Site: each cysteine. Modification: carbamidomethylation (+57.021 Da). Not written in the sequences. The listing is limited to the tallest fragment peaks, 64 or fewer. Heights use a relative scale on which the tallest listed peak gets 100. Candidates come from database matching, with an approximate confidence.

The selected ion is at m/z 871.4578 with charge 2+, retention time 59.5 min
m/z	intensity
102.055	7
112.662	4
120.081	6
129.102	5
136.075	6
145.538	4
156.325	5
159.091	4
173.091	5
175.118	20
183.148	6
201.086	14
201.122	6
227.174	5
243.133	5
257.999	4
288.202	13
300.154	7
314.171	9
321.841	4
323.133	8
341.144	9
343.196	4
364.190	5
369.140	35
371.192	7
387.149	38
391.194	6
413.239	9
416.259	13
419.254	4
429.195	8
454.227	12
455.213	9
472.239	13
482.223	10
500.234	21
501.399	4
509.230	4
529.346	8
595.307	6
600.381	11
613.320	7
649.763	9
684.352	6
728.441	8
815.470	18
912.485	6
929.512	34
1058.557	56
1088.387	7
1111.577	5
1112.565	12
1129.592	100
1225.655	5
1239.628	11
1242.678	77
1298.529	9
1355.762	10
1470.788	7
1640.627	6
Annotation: a1 = 102.06, a2 = 173.09, y1 = 175.12, b2 = 201.09, internal II = 227.17, y2 = 288.20, internal ADI = 300.15, internal IAE = 314.17, b4-H2O = 369.14, internal AADI = 371.19, b4 = 387.15, internal ADII = 413.24, y3 = 416.26, a5 = 472.24, b5-H2O = 482.22, b5 = 500.23, y4 = 529.35, b6-H2O = 595.31, y5 = 600.38, b6 = 613.32, b7 = 684.35, y6 = 728.44, y7 = 815.47, y8-NH3 = 912.49, y8 = 929.51, y9 = 1058.56, y10-H2O = 1111.58, y10-NH3 = 1112.57, y10 = 1129.59, y11-NH3 = 1225.66, y11 = 1242.68, y12 = 1355.76, y13 = 1470.79
Top candidate: EAADIIAENSQALQLR (confidence 0.65); or EAADILAENSQALQLR (confidence 0.35)
I/L variants: identical fragment masses.

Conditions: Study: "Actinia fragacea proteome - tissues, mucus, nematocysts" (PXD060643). Taxon: Actinia fragacea. Sample conditions: material: nematocysts; extract: SDT buffer protein extract, trypsin digest. The digest was prepared with trypsin. Data were collected on Q Exactive HF.